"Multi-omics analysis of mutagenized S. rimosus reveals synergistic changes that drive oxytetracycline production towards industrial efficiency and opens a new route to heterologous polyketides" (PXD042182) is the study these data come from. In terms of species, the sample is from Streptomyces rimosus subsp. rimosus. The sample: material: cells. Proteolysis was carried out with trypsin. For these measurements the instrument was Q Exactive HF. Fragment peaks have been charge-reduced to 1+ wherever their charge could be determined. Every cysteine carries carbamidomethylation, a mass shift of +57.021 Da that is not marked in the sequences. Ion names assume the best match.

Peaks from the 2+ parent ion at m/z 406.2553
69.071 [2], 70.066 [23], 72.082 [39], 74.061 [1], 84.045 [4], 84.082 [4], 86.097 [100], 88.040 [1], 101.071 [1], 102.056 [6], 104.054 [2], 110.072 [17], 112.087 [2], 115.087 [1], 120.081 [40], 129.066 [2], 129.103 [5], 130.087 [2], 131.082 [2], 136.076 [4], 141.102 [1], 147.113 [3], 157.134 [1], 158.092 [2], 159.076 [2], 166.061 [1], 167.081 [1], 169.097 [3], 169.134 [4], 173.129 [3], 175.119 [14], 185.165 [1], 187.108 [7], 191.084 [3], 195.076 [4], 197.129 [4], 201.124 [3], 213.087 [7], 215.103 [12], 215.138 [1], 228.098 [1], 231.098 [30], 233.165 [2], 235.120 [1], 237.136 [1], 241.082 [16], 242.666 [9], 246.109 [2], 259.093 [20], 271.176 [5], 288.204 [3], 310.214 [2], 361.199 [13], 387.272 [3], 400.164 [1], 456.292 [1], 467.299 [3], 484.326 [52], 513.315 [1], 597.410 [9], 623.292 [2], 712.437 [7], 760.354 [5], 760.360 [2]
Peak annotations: 175.119 = y_1 +R | 288.204 = y_2 +L | 387.272 = y_3 +V | 484.326 = y_4 +P | 242.666 = y_4^2 | 597.410 = y_5 +I | 712.437 = y_6 +D | 215.103 = b_2 +VD | 158.092 = y_1-NH3 | 271.176 = y_2-NH3 | 467.299 = y_4-NH3 | 187.108 = a_2 | 169.134 = internal PV-CO | 197.129 = internal PV | 310.214 = internal IPV | 70.066 = imm P | 72.082 = imm V | 86.097 = imm L/I | 88.040 = imm D | 112.087 = imm R-NH3
Leading candidate: VDIPVLR (0.99)
Precursor error: -0.4 ppm
Share of listed intensity explained: 57%
Bonds covered: 6 of 6
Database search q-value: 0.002
Source protein: Indole-3-glycerol phosphate synthase (trpC2, A0ABY3Z8V8)
Location: 109-115